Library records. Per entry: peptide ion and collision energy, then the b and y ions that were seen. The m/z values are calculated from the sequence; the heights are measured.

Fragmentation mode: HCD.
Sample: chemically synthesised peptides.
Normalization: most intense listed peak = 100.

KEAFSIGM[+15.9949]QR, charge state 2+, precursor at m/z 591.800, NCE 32
175.12 22 y1
258.14 35 b2
303.18 9 y2
329.18 27 b3
450.21 4 y3
476.25 18 b4
507.23 55 y4
563.28 8 b5
620.32 35 y5
676.37 8 b6
707.35 83 y6
733.39 2 b7
854.42 52 y7
925.46 100 y8
1008.48 2 b9
1054.50 60 y9

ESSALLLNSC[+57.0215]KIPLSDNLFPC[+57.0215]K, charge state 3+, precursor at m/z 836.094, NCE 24
217.08 22 b2
375.15 16 b4
404.20 65 y3
595.80 86 y10(2+)
601.32 31 b6
602.31 23 b11(2+)
716.39 36 y12(2+)
839.92 23 y14(2+)
896.94 38 y15(2+)
953.48 89 y16(2+)
980.45 36 y8
1010.02 63 y17(2+)
1145.60 24 y20(2+)
1190.59 100 y10
1316.69 32 b12

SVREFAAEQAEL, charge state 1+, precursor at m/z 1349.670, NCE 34
187.11 21 b2
343.21 41 b3
472.25 35 b4
619.32 17 b5
690.36 16 b6
761.39 21 b7
890.44 100 b8
1018.50 28 b9
1089.53 19 b10
1163.57 7 y10
1218.57 71 b11
1262.64 7 y11

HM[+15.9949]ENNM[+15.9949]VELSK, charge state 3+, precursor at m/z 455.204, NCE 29
147.11 31 y1
234.14 66 y2
264.60 3 b4(2+)
285.10 23 b2
288.17 3 y5(2+)
321.62 29 b5(2+)
347.23 52 y3
361.69 6 y6(2+)
395.14 43 b6(2+)
414.14 8 b3
418.71 2 y7(2+)
476.27 100 y4
528.19 22 b4
575.34 85 y5
642.23 89 b5
722.38 13 y6
789.27 18 b6
836.42 2 y7
1017.38 2 b8

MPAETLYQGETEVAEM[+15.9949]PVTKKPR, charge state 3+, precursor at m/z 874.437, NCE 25
429.18 42 b4
530.23 23 b5
643.31 38 b6
751.41 33 y13(2+)
844.44 62 y15(2+)
990.00 90 y17(2+)
1046.54 46 y18(2+)
1097.06 100 y19(2+)
1101.61 26 y9
1175.57 30 b21(2+)
1197.10 46 y21(2+)
1245.63 49 y22(2+)